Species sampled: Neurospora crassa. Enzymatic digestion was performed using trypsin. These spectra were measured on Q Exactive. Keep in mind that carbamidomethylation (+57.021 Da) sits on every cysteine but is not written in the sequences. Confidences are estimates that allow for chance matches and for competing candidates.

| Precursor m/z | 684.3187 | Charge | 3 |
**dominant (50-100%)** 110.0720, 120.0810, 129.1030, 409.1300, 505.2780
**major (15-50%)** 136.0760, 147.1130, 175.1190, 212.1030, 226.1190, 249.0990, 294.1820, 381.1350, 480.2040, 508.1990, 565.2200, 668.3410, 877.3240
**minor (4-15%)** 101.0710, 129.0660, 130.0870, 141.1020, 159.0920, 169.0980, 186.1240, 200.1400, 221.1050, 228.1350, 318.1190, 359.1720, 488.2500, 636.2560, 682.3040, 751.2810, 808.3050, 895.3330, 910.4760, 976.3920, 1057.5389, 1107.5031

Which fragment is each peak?
101.0710 immonium Q, 110.0720 immonium H, 120.0810 immonium F, 129.0660 int. GA, 129.1030 y1-H2O, 130.0870 y1-NH3, 136.0760 immonium Y, 147.1130 y1, 212.1030 int. PN, 228.1350 int. VGA, 294.1820 y2, 359.1720 int. PNF, 381.1350 a3, 409.1300 b3, 480.2040 a4, 488.2500 y4-NH3, 505.2780 y4, 508.1990 b4, 565.2200 b5, 636.2560 b6, 668.3410 y5, 751.2810 b7, 808.3050 b8, 877.3240 b9-H2O, 895.3330 b9, 910.4760 y7, 976.3920 b10-H2O, 1057.5389 y8

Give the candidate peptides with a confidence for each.
[Gln->pyro-Glu]-QCHVGADGSVFNKYPNFK (prob. 99%)